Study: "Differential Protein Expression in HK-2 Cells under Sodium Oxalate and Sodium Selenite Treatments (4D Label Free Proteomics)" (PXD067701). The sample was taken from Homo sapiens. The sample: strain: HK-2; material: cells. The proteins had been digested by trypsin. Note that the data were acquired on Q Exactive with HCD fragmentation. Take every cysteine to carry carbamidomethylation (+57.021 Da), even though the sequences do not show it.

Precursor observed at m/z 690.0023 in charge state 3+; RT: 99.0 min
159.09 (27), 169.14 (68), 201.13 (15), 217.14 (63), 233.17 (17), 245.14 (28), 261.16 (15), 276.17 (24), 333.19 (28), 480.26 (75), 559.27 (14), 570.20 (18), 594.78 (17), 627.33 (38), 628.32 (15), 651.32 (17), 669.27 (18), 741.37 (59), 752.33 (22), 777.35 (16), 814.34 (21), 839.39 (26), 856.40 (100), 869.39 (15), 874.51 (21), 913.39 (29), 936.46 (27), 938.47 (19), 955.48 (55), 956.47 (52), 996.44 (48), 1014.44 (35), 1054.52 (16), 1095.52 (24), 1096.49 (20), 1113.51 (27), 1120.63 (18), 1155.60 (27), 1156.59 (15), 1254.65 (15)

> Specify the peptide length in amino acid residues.
18 residues long.

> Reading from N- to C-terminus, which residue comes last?
The residue is arginine (R).

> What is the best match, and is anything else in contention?
LMMDGHEVTVVDNFFTGR
ID confidence: 99%

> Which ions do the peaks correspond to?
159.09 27 ?
169.14 68 ?
201.13 15 internal VT
217.14 63 a2
233.17 17 ?
245.14 28 b2
261.16 15 ?
276.17 24 ?
333.19 28 y3
480.26 75 y4
559.27 14 ?
570.20 18 ?
594.78 17 ?
627.33 38 y5
628.32 15 ?
651.32 17 ?
669.27 18 ?
741.37 59 y6
752.33 22 ?
777.35 16 ?
814.34 21 b7
839.39 26 y7-NH3
856.40 100 y7
869.39 15 ?
874.51 21 ?
913.39 29 b8
936.46 27 ?
938.47 19 ?
955.48 55 y8
956.47 52 ?
996.44 48 b9-H2O
1014.44 35 b9
1054.52 16 y9
1095.52 24 b10-H2O
1096.49 20 ?
1113.51 27 b10
1120.63 18 ?
1155.60 27 y10
1156.59 15 ?
1254.65 15 y11

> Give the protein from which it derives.
UDP-glucuronic acid decarboxylase 1 (UXS1, Q8NBZ7), residues 108 to 125.

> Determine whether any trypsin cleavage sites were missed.
There are none.

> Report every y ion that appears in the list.
y3, y4, y5, y6, y7, y8, y9, y10 and y11.